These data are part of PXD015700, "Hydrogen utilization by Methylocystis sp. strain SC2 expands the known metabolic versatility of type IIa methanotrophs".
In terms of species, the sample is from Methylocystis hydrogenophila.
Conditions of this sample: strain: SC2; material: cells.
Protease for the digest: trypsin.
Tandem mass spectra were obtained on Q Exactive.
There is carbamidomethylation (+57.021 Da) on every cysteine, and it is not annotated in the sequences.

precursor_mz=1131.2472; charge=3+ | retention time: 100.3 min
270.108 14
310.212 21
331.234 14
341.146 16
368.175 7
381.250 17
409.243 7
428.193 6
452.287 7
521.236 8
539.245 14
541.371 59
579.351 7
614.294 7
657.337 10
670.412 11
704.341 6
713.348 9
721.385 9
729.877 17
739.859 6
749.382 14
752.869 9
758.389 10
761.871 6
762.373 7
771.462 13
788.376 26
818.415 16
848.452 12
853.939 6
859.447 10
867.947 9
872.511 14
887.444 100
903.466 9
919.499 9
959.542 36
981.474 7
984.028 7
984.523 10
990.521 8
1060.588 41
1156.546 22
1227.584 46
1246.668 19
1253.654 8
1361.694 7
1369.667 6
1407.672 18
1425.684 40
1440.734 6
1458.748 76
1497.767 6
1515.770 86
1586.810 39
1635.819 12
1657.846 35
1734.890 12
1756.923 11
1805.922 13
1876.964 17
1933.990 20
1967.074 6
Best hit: GYSLVHMVPGDAPTPIVAAGPDWTSTTEPIIAK
P(correct): 99%
Other contenders: none in contention
Theoretical neutral mass: 3390.7170 Da; Bond coverage: 21 of 32; Order not fixed by the main ion series: G1-H6, P9-D11, P13-T14, P29-I30, I31-K33
Matched peaks:
- int. PGD, 270.108
- int. PIV, 310.212
- y3, 331.234
- int. PGDA, 341.146
- int. VHM, 368.175
- int. PIVA, 381.250
- int. PTPI, 409.243
- int. PIVAA, 452.287
- int. PGDAPT, 539.245
- y5, 541.371
- int. PTPIVA, 579.351
- b12²⁺, 614.294
- b6, 657.337
- y6, 670.412
- b14-H2O²⁺, 704.341
- b14²⁺, 713.348
- y13²⁺, 729.877
- y14-H2O²⁺, 749.382
- b15-H2O²⁺, 752.869
- y14²⁺, 758.389
- b15²⁺, 761.871
- b15²⁺ M+1, 762.373
- y7, 771.462
- b7, 788.376
- b16²⁺, 818.415
- a8, 859.447
- b17²⁺, 867.947
- y8, 872.511
- b8, 887.444
- b18²⁺, 903.466
- y9, 959.542
- y19²⁺, 984.028
- y19²⁺ M+1, 984.523
- y10, 1060.588
- b11, 1156.546
- b12, 1227.584
- y11, 1246.668
- y12, 1361.694
- b14-H2O, 1407.672
- b14, 1425.684
- y13-H2O, 1440.734
- y13, 1458.748
- y14-H2O, 1497.767
- y14, 1515.770
- y15, 1586.810
- b16, 1635.819
- y16, 1657.846
- b17, 1734.890
- y17, 1756.923
- b18, 1805.922
- b19, 1876.964
- b20, 1933.990